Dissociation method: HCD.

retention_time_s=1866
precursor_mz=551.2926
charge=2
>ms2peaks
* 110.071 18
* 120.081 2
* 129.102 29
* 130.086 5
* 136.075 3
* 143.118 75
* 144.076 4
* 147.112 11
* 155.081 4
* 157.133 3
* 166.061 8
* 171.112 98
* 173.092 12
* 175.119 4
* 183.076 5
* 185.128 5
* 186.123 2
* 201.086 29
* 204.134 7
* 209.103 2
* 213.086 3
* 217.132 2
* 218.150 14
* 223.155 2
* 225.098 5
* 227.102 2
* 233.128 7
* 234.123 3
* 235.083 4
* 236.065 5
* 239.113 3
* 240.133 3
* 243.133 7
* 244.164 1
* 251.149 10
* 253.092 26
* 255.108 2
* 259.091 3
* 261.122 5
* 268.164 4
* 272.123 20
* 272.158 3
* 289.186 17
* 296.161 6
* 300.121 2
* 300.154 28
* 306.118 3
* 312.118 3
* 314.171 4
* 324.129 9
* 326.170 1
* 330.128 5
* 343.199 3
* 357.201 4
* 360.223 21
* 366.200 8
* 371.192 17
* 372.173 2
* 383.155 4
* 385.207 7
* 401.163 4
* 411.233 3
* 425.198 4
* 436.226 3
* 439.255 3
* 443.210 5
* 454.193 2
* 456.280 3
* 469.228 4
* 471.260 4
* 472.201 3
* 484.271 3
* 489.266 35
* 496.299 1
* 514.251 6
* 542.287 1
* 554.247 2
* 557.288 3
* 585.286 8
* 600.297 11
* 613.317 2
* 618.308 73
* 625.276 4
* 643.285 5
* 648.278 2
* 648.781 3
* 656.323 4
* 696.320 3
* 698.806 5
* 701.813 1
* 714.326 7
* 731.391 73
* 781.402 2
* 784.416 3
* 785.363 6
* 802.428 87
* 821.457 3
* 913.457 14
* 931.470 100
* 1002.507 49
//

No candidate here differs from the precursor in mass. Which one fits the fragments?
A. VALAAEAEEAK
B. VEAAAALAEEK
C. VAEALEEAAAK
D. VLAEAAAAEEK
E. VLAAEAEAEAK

The answer is C, VAEALEEAAAK.

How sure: very strong
Fragment matches: y1-18 = 129.10 | y1-17 = 130.09 | a2 = 143.12 | y1 = 147.11 | internal-AL-28 = 157.13 | b2 = 171.11 | internal-AE-28 = 173.09 | internal-AE-18 = 183.08 | internal-AL = 185.13 | internal-AE = 201.09 | y2 = 218.15 | internal-LE = 243.13 | internal-EE = 259.09 | internal-AEA = 272.12 | a3 = 272.16 | y3 = 289.19 | internal-EAL-18 = 296.16 | b3 = 300.15 | internal-EEA-18 = 312.12 | internal-EAL = 314.17 | internal-EEA = 330.13 | y4-17 = 343.20 | y4 = 360.22 | y7^2 = 366.20 | b4 = 371.19 | internal-LEE = 372.17 | internal-AEAL = 385.21 | internal-EEAA = 401.16 | internal-EALE = 443.21 | a5 = 456.28 | b5 = 484.27 | y5 = 489.27 | prec-18^2 = 542.29 | y6-18 = 600.30 | b6 = 613.32 | y6 = 618.31 | y7 = 731.39 | y8-18 = 784.42 | y8 = 802.43 | y9-18 = 913.46 | y9 = 931.47 | y10 = 1002.51